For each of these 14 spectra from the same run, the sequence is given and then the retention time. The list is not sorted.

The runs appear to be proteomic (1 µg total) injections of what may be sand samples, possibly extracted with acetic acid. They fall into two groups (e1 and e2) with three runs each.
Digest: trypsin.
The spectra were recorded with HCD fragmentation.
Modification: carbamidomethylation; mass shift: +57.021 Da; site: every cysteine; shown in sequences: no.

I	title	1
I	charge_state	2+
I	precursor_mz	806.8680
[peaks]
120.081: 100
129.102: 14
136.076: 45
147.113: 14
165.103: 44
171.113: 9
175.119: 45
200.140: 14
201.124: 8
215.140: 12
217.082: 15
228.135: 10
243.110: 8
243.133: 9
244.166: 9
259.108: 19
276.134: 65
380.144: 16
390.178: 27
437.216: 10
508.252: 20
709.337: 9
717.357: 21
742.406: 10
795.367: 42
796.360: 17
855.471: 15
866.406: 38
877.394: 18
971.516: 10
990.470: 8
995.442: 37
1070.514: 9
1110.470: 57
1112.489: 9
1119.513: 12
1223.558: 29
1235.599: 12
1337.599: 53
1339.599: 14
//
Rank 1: FQNLDEASAEAFDR
ID confidence: 0.99
Interpreted peaks: imm F at 120.081, y1+ at 175.119, internal NL-CO at 200.140, internal NL at 228.135, internal QN at 243.110, b2-NH3+ at 259.108, b2+ at 276.134, b3+ at 390.178, y3+ at 437.216, y4+ at 508.252, y7+ at 795.367, y8+ at 866.406, y9+ at 995.442, y10+ at 1110.470, y11+ at 1223.558, y12+ at 1337.599
RT: 46.0 min

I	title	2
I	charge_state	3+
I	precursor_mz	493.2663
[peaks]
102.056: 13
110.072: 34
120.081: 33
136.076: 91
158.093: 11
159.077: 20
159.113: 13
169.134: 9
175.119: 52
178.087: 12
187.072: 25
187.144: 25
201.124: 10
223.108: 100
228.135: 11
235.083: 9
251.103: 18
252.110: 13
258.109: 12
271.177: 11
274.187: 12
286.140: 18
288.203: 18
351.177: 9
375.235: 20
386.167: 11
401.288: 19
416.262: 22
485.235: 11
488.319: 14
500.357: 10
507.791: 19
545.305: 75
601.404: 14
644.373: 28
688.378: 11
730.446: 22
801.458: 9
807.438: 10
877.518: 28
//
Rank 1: SYVNHFELISLR
ID confidence: 0.99
Interpreted peaks: imm E at 102.056, imm H at 110.072, imm F at 120.081, imm Y at 136.076, y1-NH3+ at 158.093, y1+ at 175.119, internal IS at 201.124, a2+ at 223.108, b2+ at 251.103, internal NH at 252.110, y2-NH3+ at 271.177, y2+ at 288.203, internal VNH at 351.177, y3+ at 375.235, y4+ at 488.319, y8++ at 507.791, y5+ at 601.404, y6+ at 730.446, y7+ at 877.518
Another precursor seems to contribute: DAVQAADYVEQLR, 3+, precursor 493.25. Ions: b2+ at 187.072, b3+ at 286.140, y3+ at 416.262, b5+ at 485.235, y4+ at 545.305, y5+ at 644.373, y6+ at 807.438
RT: 51.9 min

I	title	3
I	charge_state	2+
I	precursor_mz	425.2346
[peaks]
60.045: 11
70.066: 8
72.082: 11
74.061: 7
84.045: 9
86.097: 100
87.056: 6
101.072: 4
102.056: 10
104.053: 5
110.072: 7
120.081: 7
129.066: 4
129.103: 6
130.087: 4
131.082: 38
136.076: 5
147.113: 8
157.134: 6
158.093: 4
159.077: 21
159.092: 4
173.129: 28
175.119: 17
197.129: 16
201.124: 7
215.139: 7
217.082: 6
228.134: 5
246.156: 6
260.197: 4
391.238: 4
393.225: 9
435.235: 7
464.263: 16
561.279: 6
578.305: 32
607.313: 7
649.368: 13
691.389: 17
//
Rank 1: SALNAFAR
ID confidence: 0.99
Interpreted peaks: a1+ at 60.045, imm L/I at 86.097, imm N at 87.056, imm F at 120.081, a2+ at 131.082, y1-NH3+ at 158.093, b2+ at 159.077, y1+ at 175.119, internal LN at 228.134, y2+ at 246.156, y3+ at 393.225, y4+ at 464.263, y5-NH3+ at 561.279, y5+ at 578.305, y6+ at 691.389
RT: 27.1 min

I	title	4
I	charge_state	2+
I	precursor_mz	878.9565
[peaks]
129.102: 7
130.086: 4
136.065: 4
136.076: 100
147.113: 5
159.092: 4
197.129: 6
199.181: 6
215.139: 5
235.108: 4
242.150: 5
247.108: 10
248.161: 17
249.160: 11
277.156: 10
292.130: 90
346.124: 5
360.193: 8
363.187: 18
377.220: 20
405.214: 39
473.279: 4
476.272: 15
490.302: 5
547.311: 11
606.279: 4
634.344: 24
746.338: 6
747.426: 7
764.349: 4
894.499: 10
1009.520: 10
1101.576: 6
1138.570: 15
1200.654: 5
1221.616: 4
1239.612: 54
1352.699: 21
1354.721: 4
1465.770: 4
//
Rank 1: GAYLITEDFLSAIDTK
ID confidence: 0.99
Interpreted peaks: y1-H2O+ at 129.102, y1-NH3+ at 130.086, imm Y at 136.076, y1+ at 147.113, internal IT-H2O at 197.129, internal IT at 215.139, internal AY at 235.108, y2+ at 248.161, internal YL-CO at 249.160, internal YL at 277.156, b3+ at 292.130, internal TED at 346.124, y3+ at 363.187, a4+ at 377.220, b4+ at 405.214, y4+ at 476.272, y5+ at 547.311, y6+ at 634.344, y7+ at 747.426, y8+ at 894.499, y9+ at 1009.520, y10+ at 1138.570, y11-H2O+ at 1221.616, y11+ at 1239.612, y12+ at 1352.699, y13+ at 1465.770
RT: 79.4 min

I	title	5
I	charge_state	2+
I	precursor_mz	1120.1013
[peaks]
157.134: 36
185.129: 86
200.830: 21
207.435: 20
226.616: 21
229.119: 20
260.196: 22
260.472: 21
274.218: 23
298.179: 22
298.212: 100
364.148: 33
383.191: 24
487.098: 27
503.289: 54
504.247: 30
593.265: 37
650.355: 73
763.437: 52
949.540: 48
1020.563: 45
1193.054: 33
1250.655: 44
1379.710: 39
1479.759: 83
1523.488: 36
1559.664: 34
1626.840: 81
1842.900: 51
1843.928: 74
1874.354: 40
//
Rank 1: LALVSEFTQETASVIFGGEIK
ID confidence: 0.99
Interpreted peaks: a2+ at 157.134, b2+ at 185.129, y2+ at 260.196, b3+ at 298.212, internal SEF at 364.148, y5+ at 503.289, y6+ at 650.355, y7+ at 763.437, y9+ at 949.540, y10+ at 1020.563, y12+ at 1250.655, y14+ at 1479.759, y15+ at 1626.840, y17+ at 1842.900
RT: 104.5 min

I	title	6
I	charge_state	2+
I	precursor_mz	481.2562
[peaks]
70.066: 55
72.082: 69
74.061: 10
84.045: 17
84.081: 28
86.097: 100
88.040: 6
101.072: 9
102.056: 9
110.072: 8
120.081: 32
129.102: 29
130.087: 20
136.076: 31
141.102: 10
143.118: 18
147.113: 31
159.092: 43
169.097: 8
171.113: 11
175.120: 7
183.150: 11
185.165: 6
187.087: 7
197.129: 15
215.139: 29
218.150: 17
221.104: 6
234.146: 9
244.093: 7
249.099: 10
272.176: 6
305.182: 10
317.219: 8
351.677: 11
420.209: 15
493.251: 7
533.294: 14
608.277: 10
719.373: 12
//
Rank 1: ELWLDASK
ID confidence: 0.99
Interpreted peaks: imm E-H2O at 84.045, imm K-NH3 at 84.081, imm L/I at 86.097, imm D at 88.040, a1+ at 102.056, y1-H2O+ at 129.102, y1-NH3+ at 130.087, y1+ at 147.113, imm W at 159.092, a2+ at 215.139, y2+ at 234.146, y3+ at 305.182, y6-NH3++ at 351.677, y4+ at 420.209, y5+ at 533.294, y6+ at 719.373
RT: 41.3 min

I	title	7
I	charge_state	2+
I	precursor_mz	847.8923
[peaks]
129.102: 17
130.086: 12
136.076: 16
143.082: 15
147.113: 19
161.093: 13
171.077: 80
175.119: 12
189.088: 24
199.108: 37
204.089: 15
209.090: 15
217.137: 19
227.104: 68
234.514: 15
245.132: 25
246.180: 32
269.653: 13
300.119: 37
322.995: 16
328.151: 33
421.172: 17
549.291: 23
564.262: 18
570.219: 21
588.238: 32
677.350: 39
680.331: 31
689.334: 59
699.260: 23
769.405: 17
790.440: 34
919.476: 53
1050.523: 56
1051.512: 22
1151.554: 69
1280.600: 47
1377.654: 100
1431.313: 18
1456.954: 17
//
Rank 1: STEPETMEIQTSDVK
ID confidence: 0.99
Interpreted peaks: y1-H2O+ at 129.102, y1-NH3+ at 130.086, y1+ at 147.113, a2+ at 161.093, b2-H2O+ at 171.077, b2+ at 189.088, internal EP-CO at 199.108, internal EP at 227.104, y2+ at 246.180, b3-H2O+ at 300.119, internal TEP at 328.151, y5+ at 549.291, internal PETME at 588.238, y6+ at 677.350, y12-H2O++ at 680.331, y12++ at 689.334, y7+ at 790.440, y8+ at 919.476, y9+ at 1050.523, y10+ at 1151.554, y11+ at 1280.600, y12+ at 1377.654
RT: 31.0 min

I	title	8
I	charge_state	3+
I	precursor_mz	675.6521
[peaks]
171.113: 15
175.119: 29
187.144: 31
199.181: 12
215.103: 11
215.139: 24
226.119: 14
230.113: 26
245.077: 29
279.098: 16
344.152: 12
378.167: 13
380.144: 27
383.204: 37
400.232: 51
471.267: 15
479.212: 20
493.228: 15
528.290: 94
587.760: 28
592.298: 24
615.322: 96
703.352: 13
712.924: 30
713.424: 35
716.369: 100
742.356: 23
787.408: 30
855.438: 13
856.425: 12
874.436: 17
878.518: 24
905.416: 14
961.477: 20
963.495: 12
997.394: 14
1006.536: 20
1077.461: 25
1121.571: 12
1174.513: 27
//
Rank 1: ITYDVVDEESSATSGAPQR
ID confidence: 0.99
Interpreted peaks: y1+ at 175.119, a2+ at 187.144, internal DV at 215.103, b2+ at 215.139, internal PQ at 226.119, internal DE at 245.077, internal YD at 279.098, internal YDV at 378.167, internal TYD at 380.144, y3-NH3+ at 383.204, y3+ at 400.232, y4+ at 471.267, internal TYDV at 479.212, b4+ at 493.228, y5+ at 528.290, b5+ at 592.298, y6+ at 615.322, y7+ at 716.369, y8+ at 787.408, y9-H2O+ at 856.425, y9+ at 874.436, y10+ at 961.477
RT: 37.7 min

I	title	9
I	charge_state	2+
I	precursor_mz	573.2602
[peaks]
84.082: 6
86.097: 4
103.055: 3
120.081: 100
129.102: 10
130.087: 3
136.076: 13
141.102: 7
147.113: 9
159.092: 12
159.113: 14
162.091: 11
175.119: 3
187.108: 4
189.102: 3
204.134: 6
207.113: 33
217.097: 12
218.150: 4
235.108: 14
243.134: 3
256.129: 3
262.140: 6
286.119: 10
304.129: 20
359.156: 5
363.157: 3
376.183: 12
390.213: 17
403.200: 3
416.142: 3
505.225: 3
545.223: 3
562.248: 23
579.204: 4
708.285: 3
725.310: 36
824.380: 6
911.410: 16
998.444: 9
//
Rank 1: FSSVYGENDK
ID confidence: 0.99
Interpreted peaks: imm K-NH3 at 84.082, imm F at 120.081, y1-H2O+ at 129.102, y1-NH3+ at 130.087, imm Y at 136.076, y1+ at 147.113, internal SV-CO at 159.113, internal SV at 187.108, a2+ at 207.113, b2-H2O+ at 217.097, b2+ at 235.108, y2+ at 262.140, b3-H2O+ at 304.129, y3-NH3+ at 359.156, y6++ at 363.157, y3+ at 376.183, b4-H2O+ at 403.200, internal GEND at 416.142, y4+ at 505.225, y5-NH3+ at 545.223, y5+ at 562.248, y6-NH3+ at 708.285, y6+ at 725.310, y7+ at 824.380, y8+ at 911.410, y9+ at 998.444
RT: 19.9 min

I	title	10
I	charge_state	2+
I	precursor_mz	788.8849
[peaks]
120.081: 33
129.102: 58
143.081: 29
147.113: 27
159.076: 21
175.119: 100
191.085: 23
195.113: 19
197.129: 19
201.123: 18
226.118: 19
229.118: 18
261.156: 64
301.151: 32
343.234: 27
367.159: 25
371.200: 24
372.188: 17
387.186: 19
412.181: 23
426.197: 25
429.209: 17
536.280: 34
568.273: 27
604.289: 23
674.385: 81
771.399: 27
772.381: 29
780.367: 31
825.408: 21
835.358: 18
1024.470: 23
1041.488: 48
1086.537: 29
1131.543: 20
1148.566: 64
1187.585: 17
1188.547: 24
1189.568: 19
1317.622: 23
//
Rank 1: KGDQPGELSEFQNK
ID confidence: 0.99
Interpreted peaks: imm F at 120.081, y1-H2O+ at 129.102, y1+ at 147.113, y2+ at 261.156, b3+ at 301.151, y3-NH3+ at 372.188, internal GELS at 387.186, b4-NH3+ at 412.181, b4+ at 429.209, y4+ at 536.280, precursor-NH3++ at 780.367, b8+ at 825.408, b10-NH3+ at 1024.470, b10+ at 1041.488, y10-NH3+ at 1131.543, y10+ at 1148.566, b11+ at 1188.547
RT: 24.7 min

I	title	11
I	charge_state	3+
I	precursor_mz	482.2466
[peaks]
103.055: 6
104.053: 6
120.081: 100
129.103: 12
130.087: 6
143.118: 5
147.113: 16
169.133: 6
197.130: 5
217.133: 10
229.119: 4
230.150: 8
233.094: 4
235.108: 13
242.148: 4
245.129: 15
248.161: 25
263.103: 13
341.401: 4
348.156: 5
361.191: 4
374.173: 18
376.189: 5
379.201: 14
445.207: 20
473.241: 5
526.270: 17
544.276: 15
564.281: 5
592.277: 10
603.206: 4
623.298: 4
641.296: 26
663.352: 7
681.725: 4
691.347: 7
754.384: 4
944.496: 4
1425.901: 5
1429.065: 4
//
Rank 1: VPFEAFLDFMTK
ID confidence: 0.99
Interpreted peaks: imm M at 104.053, imm F at 120.081, y1-H2O+ at 129.103, y1-NH3+ at 130.087, y1+ at 147.113, a2+ at 169.133, b2+ at 197.130, internal PF-CO at 217.133, internal LD at 229.119, y2-H2O+ at 230.150, internal MT at 233.094, internal DF-CO at 235.108, internal PF at 245.129, y2+ at 248.161, internal DF at 263.103, internal FEA at 348.156, y3-H2O+ at 361.191, internal PFE at 374.173, internal FLD at 376.189, y3+ at 379.201, internal PFEA at 445.207, b4+ at 473.241, y4+ at 526.270, b5+ at 544.276, internal PFEAF at 592.277, y5+ at 641.296, a6+ at 663.352, b6+ at 691.347, y6+ at 754.384
RT: 88.7 min

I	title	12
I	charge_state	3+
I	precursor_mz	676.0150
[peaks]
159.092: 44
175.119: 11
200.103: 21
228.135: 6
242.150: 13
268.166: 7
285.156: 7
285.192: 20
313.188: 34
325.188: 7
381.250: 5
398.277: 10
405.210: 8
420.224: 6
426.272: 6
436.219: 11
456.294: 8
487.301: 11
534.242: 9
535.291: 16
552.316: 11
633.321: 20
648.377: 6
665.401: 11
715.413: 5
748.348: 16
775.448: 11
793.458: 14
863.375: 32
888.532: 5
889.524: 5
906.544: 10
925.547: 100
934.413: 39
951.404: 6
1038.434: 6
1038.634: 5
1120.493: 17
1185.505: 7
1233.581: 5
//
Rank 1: QPVQVLQIWADDVETER
ID confidence: 0.99
Interpreted peaks: imm W at 159.092, y1+ at 175.119, internal VQ at 228.135, internal LQ at 242.150, b3+ at 325.188, y3+ at 405.210, b4-NH3+ at 436.219, b5-NH3+ at 535.291, b5+ at 552.316, y5+ at 633.321, b6-NH3+ at 648.377, b6+ at 665.401, y6+ at 748.348, b7-H2O+ at 775.448, b7+ at 793.458, y7+ at 863.375, b8-H2O+ at 888.532, b8-NH3+ at 889.524, b8+ at 906.544, y8+ at 934.413, y9+ at 1120.493, y10+ at 1233.581
Another precursor seems to contribute: AGALIPLLDLAQR, 2+, precursor 675.91. Ions: b3+ at 200.103, b4+ at 313.188, b5+ at 426.272, y4+ at 487.301, y6+ at 715.413, y8+ at 925.547, y9+ at 1038.634
RT: 73.6 min

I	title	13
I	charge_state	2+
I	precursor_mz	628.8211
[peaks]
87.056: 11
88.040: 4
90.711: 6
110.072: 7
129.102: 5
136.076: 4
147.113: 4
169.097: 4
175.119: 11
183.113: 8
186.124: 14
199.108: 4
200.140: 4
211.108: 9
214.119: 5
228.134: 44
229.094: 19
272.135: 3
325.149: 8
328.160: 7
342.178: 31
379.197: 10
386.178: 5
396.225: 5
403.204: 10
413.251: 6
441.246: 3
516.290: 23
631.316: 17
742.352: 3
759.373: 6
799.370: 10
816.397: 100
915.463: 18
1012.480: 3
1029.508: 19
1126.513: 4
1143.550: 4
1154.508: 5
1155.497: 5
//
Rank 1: INNVGQDINNR
ID confidence: 0.99
Interpreted peaks: imm N at 87.056, imm D at 88.040, y1+ at 175.119, internal NV-CO at 186.124, a2+ at 200.140, b2-NH3+ at 211.108, internal NV at 214.119, b2+ at 228.134, internal NN at 229.094, y2-NH3+ at 272.135, b3-NH3+ at 325.149, internal NNV at 328.160, b3+ at 342.178, y3-NH3+ at 386.178, y3+ at 403.204, a4+ at 413.251, b4+ at 441.246, y4+ at 516.290, y5+ at 631.316, y6-NH3+ at 742.352, y6+ at 759.373, y7-NH3+ at 799.370, y7+ at 816.397, y8+ at 915.463, y9-NH3+ at 1012.480, y9+ at 1029.508, y10+ at 1143.550
RT: 17.4 min

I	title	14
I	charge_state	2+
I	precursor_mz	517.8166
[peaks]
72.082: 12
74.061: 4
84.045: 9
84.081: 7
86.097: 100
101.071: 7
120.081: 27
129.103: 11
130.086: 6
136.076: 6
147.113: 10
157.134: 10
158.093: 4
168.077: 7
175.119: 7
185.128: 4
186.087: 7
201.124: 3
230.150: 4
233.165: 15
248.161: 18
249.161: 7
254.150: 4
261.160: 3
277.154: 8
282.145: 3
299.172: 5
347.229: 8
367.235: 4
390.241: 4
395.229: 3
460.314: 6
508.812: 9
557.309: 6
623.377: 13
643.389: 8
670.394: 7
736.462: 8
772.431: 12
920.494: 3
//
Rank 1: QGIIYLVTK
ID confidence: 0.99
Interpreted peaks: imm V at 72.082, imm T at 74.061, imm Q-NH3 at 84.045, imm K-NH3 at 84.081, imm L/I at 86.097, a1+ at 101.071, y1-H2O+ at 129.103, y1-NH3+ at 130.086, imm Y at 136.076, y1+ at 147.113, a2+ at 158.093, b2-H2O+ at 168.077, b2+ at 186.087, internal VT at 201.124, y2-H2O+ at 230.150, y2+ at 248.161, internal IY-CO at 249.161, internal IY at 277.154, b3-NH3+ at 282.145, b3+ at 299.172, y3+ at 347.229, internal IIY at 390.241, b4-NH3+ at 395.229, y4+ at 460.314, precursor-H2O++ at 508.812, b5-H2O+ at 557.309, y5+ at 623.377, b6-H2O+ at 670.394, y6+ at 736.462
RT: 44.7 min